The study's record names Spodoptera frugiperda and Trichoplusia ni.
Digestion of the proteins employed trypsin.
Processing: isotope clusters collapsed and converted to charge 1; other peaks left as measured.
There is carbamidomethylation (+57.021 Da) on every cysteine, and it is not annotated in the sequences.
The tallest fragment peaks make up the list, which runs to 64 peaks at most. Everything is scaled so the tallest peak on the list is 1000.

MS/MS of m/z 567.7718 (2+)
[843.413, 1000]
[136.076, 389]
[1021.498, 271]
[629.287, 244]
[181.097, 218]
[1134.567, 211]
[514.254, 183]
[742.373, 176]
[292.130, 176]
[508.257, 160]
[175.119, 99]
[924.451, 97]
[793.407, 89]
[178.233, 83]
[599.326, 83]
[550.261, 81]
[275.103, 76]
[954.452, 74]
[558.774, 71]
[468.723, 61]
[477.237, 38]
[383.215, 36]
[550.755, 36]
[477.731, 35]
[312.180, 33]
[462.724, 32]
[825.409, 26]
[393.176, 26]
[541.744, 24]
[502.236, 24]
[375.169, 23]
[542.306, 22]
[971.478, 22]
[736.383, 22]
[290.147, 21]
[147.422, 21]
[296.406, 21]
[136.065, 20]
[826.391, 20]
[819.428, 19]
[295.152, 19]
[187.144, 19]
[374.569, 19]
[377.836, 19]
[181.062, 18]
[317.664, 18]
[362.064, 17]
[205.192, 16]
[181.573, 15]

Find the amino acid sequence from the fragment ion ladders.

The 2+ precursor ion, m/z 567.7718, has neutral mass 1133.529 Da.

The y ladder begins at 19.018 (water plus a proton) and is read from the C-terminus:
y1 175.119: +156.101 = R
y2 312.180: +137.061 = H
y3 383.215: +71.035 = A
y4 514.254: +131.039 = M
y5 629.287: +115.033 = D
y6 742.373: +113.086 = L/I
y7 843.413: +101.040 = T
y8 971.478: +128.065 = Q
Mass difference, last y ion to MH+: 163.06 = Y

Take a proton (1.007) as the start and read the b series from the N-terminus:
b2 292.130: +291.123 = a gap, perhaps Q + Y
b3 393.176: +101.046 = T

Match = YQTLDMAHR, mass (calc.) = 1133.529 Da. Note that the steps do not separate L from I.

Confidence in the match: 0.99
Identified fragments: Y immonium 136.076 | y1 175.119 | b2-NH3 275.103 | b2 292.130 | y2-NH3 295.152 | y2 312.180 | b3-H2O 375.169 | y3 383.215 | b3 393.176 | y8-H2O++ 477.237 | y8-NH3++ 477.731 | y4 514.254 | p-H2O++ 558.774 | y5 629.287 | y6 742.373 | y7-H2O 825.409 | y7-NH3 826.391 | y7 843.413 | y8-NH3 954.452 | y8 971.478